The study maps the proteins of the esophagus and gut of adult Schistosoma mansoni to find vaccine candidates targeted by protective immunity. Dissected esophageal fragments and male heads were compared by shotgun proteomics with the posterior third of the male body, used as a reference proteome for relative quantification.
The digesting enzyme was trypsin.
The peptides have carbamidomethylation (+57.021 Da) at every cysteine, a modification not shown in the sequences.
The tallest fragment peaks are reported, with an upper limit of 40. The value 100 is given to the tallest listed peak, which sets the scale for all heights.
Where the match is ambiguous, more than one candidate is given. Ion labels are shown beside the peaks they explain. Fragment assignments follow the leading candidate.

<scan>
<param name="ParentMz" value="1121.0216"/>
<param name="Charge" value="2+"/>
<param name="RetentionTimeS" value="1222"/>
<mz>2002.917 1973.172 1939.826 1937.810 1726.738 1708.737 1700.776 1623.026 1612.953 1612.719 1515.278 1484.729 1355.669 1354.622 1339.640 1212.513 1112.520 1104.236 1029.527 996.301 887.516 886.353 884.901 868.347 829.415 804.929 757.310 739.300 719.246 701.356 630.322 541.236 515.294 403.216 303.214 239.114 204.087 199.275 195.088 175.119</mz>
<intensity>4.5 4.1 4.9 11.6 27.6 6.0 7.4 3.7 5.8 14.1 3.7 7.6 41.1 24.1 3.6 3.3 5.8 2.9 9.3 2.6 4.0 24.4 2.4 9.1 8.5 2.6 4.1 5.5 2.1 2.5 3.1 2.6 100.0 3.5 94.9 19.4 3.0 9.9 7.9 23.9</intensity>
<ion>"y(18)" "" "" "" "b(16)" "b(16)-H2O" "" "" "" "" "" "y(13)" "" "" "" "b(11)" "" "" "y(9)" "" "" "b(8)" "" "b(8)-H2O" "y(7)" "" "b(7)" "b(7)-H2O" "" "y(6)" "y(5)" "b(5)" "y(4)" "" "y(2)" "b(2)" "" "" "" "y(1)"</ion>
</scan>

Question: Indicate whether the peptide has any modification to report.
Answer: No.

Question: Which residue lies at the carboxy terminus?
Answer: R = arginine.

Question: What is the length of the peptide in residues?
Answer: Number of residues: 20.

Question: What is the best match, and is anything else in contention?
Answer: HTSTNSEEPTQTVQADPDKR
Estimated probability: 99%

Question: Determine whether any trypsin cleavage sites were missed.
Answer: Yes: after K19 (1 in all).

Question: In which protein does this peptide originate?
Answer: HTH La-type RNA-binding domain-containing protein (A0A3Q0KF80), residues 196 to 215.

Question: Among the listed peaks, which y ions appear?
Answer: y1, y2, y4, y5, y6, y7, y9, y13 and y18.

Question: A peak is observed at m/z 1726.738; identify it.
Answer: Assignment for m/z 1726.738: b(16), i.e. the first 16 residues (HTSTNSEEPTQTVQAD), charge 1+.